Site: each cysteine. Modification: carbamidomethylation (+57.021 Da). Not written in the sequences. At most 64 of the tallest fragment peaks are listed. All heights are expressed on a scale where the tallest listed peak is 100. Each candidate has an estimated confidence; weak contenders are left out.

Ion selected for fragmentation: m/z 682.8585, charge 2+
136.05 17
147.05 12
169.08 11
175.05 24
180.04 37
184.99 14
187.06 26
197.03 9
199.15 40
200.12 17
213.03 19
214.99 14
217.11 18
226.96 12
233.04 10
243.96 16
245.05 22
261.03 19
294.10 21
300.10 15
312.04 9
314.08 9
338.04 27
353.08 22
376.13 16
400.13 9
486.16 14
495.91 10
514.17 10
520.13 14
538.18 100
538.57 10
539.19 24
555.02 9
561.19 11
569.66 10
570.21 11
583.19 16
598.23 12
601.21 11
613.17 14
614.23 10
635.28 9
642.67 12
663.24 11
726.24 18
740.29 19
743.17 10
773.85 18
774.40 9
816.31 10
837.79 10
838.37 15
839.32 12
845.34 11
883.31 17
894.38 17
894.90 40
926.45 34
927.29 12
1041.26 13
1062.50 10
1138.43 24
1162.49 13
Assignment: IIPDSVSDPFFK [very high, 99%]
Error: +0.1 ppm
Matched intensity: 29%
Cleavages seen: 7 of 11
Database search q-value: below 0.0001
Observed mass: 1363.702 Da
Order taken from the database: P3-D4, S7-D8, P9-F10
Peak annotations:
136.05 17 unassigned
147.05 12 y1
169.08 11 unassigned
175.05 24 unassigned
180.04 37 unassigned
184.99 14 unassigned
187.06 26 unassigned
197.03 9 unassigned
199.15 40 a2
200.12 17 unassigned
213.03 19 unassigned
214.99 14 unassigned
217.11 18 unassigned
226.96 12 b2
233.04 10 unassigned
243.96 16 unassigned
245.05 22 unassigned
261.03 19 unassigned
294.10 21 y2
300.10 15 unassigned
312.04 9 unassigned
314.08 9 unassigned
338.04 27 unassigned
353.08 22 unassigned
376.13 16 unassigned
400.13 9 unassigned
486.16 14 unassigned
495.91 10 unassigned
514.17 10 unassigned
520.13 14 y4-H2O
538.18 100 y4
538.57 10 unassigned
539.19 24 unassigned
555.02 9 unassigned
561.19 11 unassigned
569.66 10 y10(2+)
570.21 11 unassigned
583.19 16 unassigned
598.23 12 unassigned
601.21 11 unassigned
613.17 14 unassigned
614.23 10 unassigned
635.28 9 y5-H2O
642.67 12 unassigned
663.24 11 unassigned
726.24 18 unassigned
740.29 19 y6
743.17 10 unassigned
773.85 18 unassigned
774.40 9 unassigned
816.31 10 unassigned
837.79 10 unassigned
838.37 15 unassigned
839.32 12 y7
845.34 11 unassigned
883.31 17 unassigned
894.38 17 unassigned
894.90 40 unassigned
926.45 34 y8
927.29 12 y8 M+1
1041.26 13 unassigned
1062.50 10 unassigned
1138.43 24 y10
1162.49 13 unassigned

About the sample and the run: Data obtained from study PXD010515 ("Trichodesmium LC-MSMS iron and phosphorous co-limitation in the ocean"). The analysed material came from Trichodesmium erythraeum IMS101. Recorded for this sample: strain: IMS101. The peptides result from digestion with trypsin. Run on Orbitrap Fusion. MS2 resolution: low (0.5 m/z tolerance).